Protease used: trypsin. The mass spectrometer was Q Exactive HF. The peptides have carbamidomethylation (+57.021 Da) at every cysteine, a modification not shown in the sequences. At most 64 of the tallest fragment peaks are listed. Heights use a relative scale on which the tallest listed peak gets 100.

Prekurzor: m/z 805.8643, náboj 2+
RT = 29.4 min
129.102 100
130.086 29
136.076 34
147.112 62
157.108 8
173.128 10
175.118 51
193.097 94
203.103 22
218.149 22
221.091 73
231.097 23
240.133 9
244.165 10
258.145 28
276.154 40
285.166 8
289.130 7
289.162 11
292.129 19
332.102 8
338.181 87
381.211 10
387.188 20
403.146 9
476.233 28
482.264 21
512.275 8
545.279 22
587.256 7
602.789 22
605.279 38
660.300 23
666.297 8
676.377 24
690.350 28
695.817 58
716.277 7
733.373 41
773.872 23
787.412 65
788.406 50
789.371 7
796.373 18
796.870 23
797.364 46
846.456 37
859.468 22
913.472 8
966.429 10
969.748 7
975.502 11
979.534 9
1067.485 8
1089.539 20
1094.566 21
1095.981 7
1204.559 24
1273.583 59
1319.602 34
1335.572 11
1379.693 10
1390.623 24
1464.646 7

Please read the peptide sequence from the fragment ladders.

For the precursor at m/z 805.8643 in charge state 2+, the neutral mass is 1609.714 Da.

y ions: C-terminus first, starting mass water plus a proton (19.018):
y1 147.112: +128.094 = K
y2 276.154: +129.042 = E
y4 476.233: +200.079 = a mass that would fit A + E
y5 605.279: +129.046 = E
y6 733.373: +128.094 = K
y7 846.456: +113.083 = L/I
y8 975.502: +129.046 = E
y9 1089.539: +114.037 = N
y10 1204.559: +115.020 = D
y11 1319.602: +115.043 = D
y12 1390.623: +71.021 = A
What is left from the last y ion to MH+: 220.10 = a mass that would fit G + Y

b-ion series, N-terminus onward, starting at 1.007 (a proton):
b2 221.091: +220.084 = a mass that would fit G + Y
b3 292.129: +71.038 = A
b? 1335.572: +1043.443 = a gap, not read here
Whole peptide (MH+, less water) minus the last b ion: 257.14 = a mass that would fit E + K, or R + T

The steps fix [220.084 Da]ADDNELKE[200.079 Da]EK, where a mass stands for residues that they leave open. Each L may be isoleucine.

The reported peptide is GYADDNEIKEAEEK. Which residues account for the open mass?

- GY: calculated 220.085, observed 220.084
- AE: calculated 200.080, observed 200.079
Calculated mass 1609.711 Da; observed 1609.714 Da.

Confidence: 99%
Fragment matches: 147.112 (y1); 276.154 (y2); 476.233 (y4); 605.279 (y5); 733.373 (y6); 846.456 (y7); 975.502 (y8); 1089.539 (y9); 545.279 (y9^2); 1204.559 (y10); 602.789 (y10^2); 1319.602 (y11); 660.300 (y11^2); 1390.623 (y12); 695.817 (y12^2); 221.091 (b2); 292.129 (b3); 1335.572 (b12); 129.102 (y1-H2O); 130.086 (y1-NH3); 258.145 (y2-H2O); 387.188 (y3-H2O); 193.097 (a2); 136.076 (Y immonium)